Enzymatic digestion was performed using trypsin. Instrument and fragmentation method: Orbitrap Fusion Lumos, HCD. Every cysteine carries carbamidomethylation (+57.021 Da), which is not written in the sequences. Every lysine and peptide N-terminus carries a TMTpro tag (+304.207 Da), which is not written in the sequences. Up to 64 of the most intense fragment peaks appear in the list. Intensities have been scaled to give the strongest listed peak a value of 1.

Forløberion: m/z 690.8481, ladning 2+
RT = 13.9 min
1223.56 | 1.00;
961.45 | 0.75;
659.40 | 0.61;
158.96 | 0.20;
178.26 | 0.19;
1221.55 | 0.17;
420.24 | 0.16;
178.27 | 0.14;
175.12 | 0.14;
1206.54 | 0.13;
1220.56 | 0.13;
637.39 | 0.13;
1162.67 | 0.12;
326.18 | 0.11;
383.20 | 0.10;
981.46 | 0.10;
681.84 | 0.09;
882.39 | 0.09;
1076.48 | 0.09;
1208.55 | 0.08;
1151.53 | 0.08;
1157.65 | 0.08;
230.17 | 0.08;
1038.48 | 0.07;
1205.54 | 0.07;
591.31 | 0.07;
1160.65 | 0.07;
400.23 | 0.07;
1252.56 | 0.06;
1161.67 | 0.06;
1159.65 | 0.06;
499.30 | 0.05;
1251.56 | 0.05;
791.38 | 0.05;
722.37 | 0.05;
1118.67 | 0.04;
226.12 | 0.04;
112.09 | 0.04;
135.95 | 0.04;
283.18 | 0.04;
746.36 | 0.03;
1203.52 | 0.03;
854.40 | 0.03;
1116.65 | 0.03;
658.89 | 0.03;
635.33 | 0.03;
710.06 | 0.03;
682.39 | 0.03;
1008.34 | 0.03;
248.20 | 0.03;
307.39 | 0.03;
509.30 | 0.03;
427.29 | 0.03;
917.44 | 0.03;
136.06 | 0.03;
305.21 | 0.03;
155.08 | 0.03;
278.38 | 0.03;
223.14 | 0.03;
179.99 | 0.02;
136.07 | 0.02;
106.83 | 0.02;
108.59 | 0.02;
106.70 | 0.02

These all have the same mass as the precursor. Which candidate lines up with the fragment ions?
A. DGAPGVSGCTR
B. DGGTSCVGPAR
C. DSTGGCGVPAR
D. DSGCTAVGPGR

The answer is B.

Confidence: 99%
Marked peaks:
175.12,y1+
400.23,y4+
499.30,y5+
746.36,y7+
961.45,y10+
420.24,b1+
635.33,b4+
722.37,b5+
882.39,b6+
981.46,b7+
1038.48,b8+
326.18,y3-NH3+
383.20,y4-NH3+
854.40,a6+
681.84,parent-H2O++
226.12,internal GPA
112.09,imm(R-NH3)
305.21,whole tag